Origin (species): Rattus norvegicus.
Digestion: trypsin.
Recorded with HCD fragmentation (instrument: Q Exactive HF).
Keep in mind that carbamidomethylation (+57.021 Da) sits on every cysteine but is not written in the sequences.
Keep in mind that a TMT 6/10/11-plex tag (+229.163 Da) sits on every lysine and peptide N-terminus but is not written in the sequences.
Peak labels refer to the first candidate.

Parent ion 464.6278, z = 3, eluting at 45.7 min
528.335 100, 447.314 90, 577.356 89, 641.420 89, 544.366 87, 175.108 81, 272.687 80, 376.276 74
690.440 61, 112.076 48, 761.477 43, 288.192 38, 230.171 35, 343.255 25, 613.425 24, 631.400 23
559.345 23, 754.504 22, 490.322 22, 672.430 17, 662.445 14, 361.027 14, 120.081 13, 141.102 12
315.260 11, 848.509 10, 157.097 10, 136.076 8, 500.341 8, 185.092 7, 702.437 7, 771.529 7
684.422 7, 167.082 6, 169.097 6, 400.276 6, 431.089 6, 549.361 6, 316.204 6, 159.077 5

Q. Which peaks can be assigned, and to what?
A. {"y1 +K": 376.276, "y2 +A": 447.314, "y3 +P": 544.366, "y3 2+": 272.687, "y4 +S": 631.400, "y4 2+": 316.204, "y5 +A": 702.437, "b1 +I": 343.255, "b2 +F": 490.322, "b3 +S": 577.356, "b4 +I": 690.440, "b5 +A": 761.477, "b6 +S": 848.509, "y5-H2O": 684.422, "b3-H2O": 559.345, "b4-H2O": 672.430, "a1": 315.260, "a3": 549.361, "a4": 662.445, "internal PA-CO": 141.102, "internal SP-CO": 157.097, "internal AS": 159.077, "internal SP-H2O": 167.082, "internal PA": 169.097, "internal SP": 185.092, "immonium F": 120.081, "tag ion": 230.171}

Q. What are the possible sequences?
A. IFSIASPAK
Confidence: 99%

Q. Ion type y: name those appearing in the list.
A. y1, y2, y3, y4 and y5.

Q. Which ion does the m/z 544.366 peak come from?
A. m/z: 544.366 | Ion: y3 | Description: the last 3 residues (PAK), charge 1+

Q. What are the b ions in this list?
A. b1, b2, b3, b4, b5 and b6.

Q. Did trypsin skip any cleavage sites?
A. There are none.